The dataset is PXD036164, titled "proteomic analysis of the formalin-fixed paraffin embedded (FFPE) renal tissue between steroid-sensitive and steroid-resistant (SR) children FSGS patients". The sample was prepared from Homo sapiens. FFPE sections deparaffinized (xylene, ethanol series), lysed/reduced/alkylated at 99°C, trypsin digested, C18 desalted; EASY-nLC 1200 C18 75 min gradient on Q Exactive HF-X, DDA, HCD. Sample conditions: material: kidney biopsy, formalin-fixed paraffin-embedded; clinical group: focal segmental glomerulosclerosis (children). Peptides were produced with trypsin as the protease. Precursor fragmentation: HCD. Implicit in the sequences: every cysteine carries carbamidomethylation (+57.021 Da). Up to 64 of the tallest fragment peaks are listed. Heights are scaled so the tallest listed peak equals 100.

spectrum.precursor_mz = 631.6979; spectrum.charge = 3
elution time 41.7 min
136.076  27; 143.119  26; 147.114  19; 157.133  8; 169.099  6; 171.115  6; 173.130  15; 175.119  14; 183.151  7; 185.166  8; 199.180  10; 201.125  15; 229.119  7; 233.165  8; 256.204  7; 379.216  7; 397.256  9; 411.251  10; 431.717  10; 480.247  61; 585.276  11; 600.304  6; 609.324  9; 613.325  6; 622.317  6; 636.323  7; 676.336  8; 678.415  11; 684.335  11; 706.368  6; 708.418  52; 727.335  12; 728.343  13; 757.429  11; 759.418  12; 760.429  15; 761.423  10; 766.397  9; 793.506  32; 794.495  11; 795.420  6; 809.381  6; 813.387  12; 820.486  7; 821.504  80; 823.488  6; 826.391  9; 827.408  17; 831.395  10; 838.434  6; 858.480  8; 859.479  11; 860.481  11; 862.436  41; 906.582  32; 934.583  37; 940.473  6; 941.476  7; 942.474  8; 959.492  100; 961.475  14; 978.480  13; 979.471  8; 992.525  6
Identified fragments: int(LG-CO) (143.119); y_1 (147.114); int(PA) (169.099); int(LG) (171.115); int(VE-CO) (201.125); int(VE) (229.119); b_8^2 (411.251); y_7^2 (431.717); y_8^2 (480.247); y_11-NH3^2 (613.325); y_5 (636.323); int(PPENFV) (684.335); b_7 (708.418); a_8 (793.506); b_8 (821.504); y_7 (862.436); b_9 (934.583); y_8-H2O (941.476); y_8-NH3 (942.474); y_8 (959.492)
Best hit: VNRPALGILPPENFVEK
Match probability: 90%
Not ruled out: none in contention
Precursor mass error: +10.5 ppm; Share of listed intensity explained: 54%; Cleavages seen: 6 of 16; Organism: Homo sapiens; Precursor neutral mass: 1892.072 Da; Termini: one end was not made by the enzyme